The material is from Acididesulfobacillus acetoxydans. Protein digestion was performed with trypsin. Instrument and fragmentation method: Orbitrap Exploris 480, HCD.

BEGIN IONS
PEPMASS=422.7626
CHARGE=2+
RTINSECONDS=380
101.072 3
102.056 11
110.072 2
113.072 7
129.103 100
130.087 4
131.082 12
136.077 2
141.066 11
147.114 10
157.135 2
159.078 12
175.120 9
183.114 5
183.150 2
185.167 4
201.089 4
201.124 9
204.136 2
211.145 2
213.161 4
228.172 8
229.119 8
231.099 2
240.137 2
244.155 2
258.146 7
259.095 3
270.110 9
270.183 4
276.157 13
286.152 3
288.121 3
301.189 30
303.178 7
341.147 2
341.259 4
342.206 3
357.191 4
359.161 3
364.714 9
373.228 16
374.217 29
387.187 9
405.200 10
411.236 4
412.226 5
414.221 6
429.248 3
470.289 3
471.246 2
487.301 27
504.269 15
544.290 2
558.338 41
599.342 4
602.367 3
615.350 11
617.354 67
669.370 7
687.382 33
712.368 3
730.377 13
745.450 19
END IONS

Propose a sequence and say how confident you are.
VKLVEEK
Assignment confidence: 99%

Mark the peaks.
102.06 is Imm-E, 129.10 is y1-H2O, 130.09 is y1-NH3, 147.11 is y1, 211.15 is b2-NH3, 228.17 is b2, 258.15 is y2-H2O, 276.16 is y2, 341.26 is b3, 342.21 is internal-LVE, 364.71 is y6-NH3++, 373.23 is y6++, 387.19 is y3-H2O, 405.20 is y3, 471.25 is internal-LVEE, 504.27 is y4, 599.34 is y5-H2O, 617.35 is y5, 745.45 is y6
Probable co-eluting peptide: GTEALAQR/2 at m/z 423.23, with 159.08 is b2, 175.12 is y1, 288.12 is b3, 303.18 is y2, 359.16 is b4, 374.22 is y3, 487.30 is y4, 558.34 is y5, 687.38 is y6